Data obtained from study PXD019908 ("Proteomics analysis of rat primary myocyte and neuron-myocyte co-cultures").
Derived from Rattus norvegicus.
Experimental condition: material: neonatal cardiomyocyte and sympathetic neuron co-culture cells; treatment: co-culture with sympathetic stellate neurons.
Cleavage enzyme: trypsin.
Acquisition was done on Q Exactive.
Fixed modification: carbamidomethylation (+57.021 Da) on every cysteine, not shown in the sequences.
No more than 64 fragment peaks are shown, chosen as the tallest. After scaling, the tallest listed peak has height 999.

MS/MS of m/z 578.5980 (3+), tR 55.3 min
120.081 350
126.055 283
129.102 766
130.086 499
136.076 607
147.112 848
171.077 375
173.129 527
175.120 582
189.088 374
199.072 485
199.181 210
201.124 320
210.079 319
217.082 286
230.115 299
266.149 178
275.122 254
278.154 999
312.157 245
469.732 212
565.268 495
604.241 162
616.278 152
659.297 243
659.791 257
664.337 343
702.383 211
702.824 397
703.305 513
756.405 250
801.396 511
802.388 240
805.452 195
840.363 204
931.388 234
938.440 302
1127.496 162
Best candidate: ESLSSYEHHVSAEMK
P(correct): 99%
Not ruled out: none
Modifications: none; Backbone bonds with an ion: 9 of 14; Protein match: Titin (Ttn, A0A8I5ZUN3); Location: 32848-32862; Species: Rattus norvegicus; Observed mass: 1732.772 Da
Identified fragments: 147.11 y1 | 278.15 y2 | 565.27 y5 | 664.34 y6 | 801.40 y7 | 938.44 y8 | 469.73 y8^2 | 659.30 y11^2 | 702.82 y12^2 | 217.08 b2 | 129.10 y1-18 | 130.09 y1-17 | 199.07 b2-18 | 312.16 b3-18 | 189.09 a2 | 173.13 int SL-28 | 201.12 int SL | 136.08 imm Y